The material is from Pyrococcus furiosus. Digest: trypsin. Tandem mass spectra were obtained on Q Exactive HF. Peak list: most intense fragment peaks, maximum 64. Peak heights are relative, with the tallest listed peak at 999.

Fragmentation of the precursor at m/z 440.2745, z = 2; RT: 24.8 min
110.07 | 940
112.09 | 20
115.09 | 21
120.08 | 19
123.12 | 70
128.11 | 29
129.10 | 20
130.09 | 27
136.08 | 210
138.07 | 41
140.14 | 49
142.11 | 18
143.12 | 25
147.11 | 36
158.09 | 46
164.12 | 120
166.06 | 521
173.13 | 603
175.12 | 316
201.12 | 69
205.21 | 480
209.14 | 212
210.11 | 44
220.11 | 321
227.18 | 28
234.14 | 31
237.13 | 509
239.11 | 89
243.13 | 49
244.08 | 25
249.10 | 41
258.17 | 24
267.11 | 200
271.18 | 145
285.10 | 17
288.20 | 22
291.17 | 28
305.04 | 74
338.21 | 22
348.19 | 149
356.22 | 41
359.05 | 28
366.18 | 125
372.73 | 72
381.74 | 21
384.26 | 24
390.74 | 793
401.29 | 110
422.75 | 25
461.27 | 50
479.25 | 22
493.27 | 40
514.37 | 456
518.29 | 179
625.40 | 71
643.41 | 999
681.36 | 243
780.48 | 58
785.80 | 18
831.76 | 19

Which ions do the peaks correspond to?
175.12: y1 +R | 288.20: y2 +L | 401.29: y3 +L | 514.37: y4 +L | 643.41: y5 +E | 780.48: y6 +H | 390.74: y6++ | 237.13: b2 +VH | 366.18: b3 +E | 158.09: y1-NH3 | 271.18: y2-NH3 | 384.26: y3-NH3 | 625.40: y5-H2O | 381.74: y6-H2O++ | 209.14: a2 | 227.18: int(LL) | 239.11: int(HE-CO) | 243.13: int(EL) | 249.10: int(HE-H2O) | 267.11: int(HE) | 338.21: int(ELL-H2O) | 356.22: int(ELL) | 110.07: H immonium | 112.09: R-NH3 immonium

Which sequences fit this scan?
VHELLLR
ID confidence: 99%

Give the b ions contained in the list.
b2 and b3.

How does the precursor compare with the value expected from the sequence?
The calculated m/z is 440.2742, so the error is +0.8 ppm.

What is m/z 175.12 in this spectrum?
The ion y1 accounts for m/z 175.12: the last residue (R), charge 1+.